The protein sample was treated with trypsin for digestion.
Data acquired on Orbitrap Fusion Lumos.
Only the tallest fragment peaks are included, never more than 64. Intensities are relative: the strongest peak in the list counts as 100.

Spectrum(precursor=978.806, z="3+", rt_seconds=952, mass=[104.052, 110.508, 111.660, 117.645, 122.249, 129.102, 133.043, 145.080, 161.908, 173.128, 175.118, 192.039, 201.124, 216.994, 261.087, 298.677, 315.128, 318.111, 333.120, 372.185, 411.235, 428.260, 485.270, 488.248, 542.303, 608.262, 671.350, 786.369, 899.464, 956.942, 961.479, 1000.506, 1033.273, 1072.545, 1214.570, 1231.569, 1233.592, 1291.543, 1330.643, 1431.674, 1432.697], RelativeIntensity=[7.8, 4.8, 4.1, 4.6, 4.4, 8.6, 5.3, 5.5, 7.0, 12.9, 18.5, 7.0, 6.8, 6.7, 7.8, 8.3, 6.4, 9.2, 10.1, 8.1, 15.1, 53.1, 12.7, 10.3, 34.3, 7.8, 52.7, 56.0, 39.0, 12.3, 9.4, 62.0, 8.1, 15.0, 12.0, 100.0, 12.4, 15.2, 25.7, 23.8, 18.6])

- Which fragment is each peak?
  175.118 y1 +R; 428.260 y4 +PGV; 542.303 y5 +N; 671.350 y6 +E; 786.369 y7 +D; 899.464 y8 +L; 1000.506 y9 +T; 1231.569 y11 +C(cam)A; 1330.643 y12 +V; 1431.674 y13 +T; 372.185 b4; 485.270 b5 +I; 1291.543 b12; 411.235 y4-NH3; 173.128 internal VT-CO; 201.124 internal VT; 315.128 internal ADQ; 318.111 internal MAD; 333.120 internal C(cam)AT; 104.052 Imm-M; 133.043 Imm-C(cam)

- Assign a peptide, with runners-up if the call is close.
  GKDAIMETMADQIVTVC(cam)ATLDENPGVR
Estimated probability: 99%

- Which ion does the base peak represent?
  The identity of the m/z 1231.569 peak is y11: the last 11 residues (CATLDENPGVR), charge 1+.

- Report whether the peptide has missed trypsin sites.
  Missed cleavages: 1; C-terminal to K2.

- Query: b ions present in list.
  b4, b5 and b12.

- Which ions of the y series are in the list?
  y1, y4, y5, y6, y7, y8, y9, y11, y12 and y13.